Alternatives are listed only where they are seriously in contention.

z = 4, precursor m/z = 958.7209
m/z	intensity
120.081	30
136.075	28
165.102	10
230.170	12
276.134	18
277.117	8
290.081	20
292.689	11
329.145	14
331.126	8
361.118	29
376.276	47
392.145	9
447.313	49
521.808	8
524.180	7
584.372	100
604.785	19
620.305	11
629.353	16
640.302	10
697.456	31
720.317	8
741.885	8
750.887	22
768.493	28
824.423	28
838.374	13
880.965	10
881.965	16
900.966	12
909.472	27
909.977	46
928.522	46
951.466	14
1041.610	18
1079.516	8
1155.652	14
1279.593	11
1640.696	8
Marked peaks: y1+ +K[TMT6plex] 376.28 | y2+ +A 447.31 | y3+ +H 584.37 | y3++ 292.69 | y4+ +I 697.46 | y5+ +A 768.49 | y6+ +C[Carbamidomethyl] 928.52 | y7+ +L 1041.61 | y8+ +N 1155.65 | y11++ +EDT 750.89 | y12++ +F 824.42 | y13++ +L 880.97 | y14++ +G 909.47 | b2+ +FQ 276.13 | b6+ 620.31 | b8+ +M[Oxidation]A 838.37 | b9+ +L 951.47 | b10+ +Q 1079.52 | b12+ +EA 1279.59 | y11-H2O++ 741.89 | y14-NH3++ 900.97 | internal FE 277.12 | internal C[Carbamidomethyl]E 290.08 | internal QEA 329.15 | internal DTN 331.13 | internal EAC[Carbamidomethyl] 361.12 | internal FED 392.15 | internal C[Carbamidomethyl]EAY 524.18 | immonium F 120.08 | immonium Y 136.08 | intact tag 230.17 | y14++ M+1 909.98
Likeliest peptide: FQSSAVM[Oxidation]ALQEAC[Carbamidomethyl]EAYLVGLFEDTNLC[Carbamidomethyl]AIHAK[TMT6plex] (0.99)
Modifications: oxidation on M7, carbamidomethylation on C13, carbamidomethylation on C27 and a TMT 6/10/11-plex tag on K32; Formula: C165[13C]4H264N41[15N]O53S3; Theoretical neutral mass: 3830.8521 Da; Error: +0.6 ppm; Share of listed intensity explained: 89%; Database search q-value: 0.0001; Neutral mass: 3830.854 Da

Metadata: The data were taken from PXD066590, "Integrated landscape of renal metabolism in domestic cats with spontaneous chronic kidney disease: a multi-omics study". This sample is of Felis catus origin. Experimental condition: material: kidney medulla. Proteins were proteolysed with trypsin. The experiment used Orbitrap Fusion Lumos as its mass spectrometer.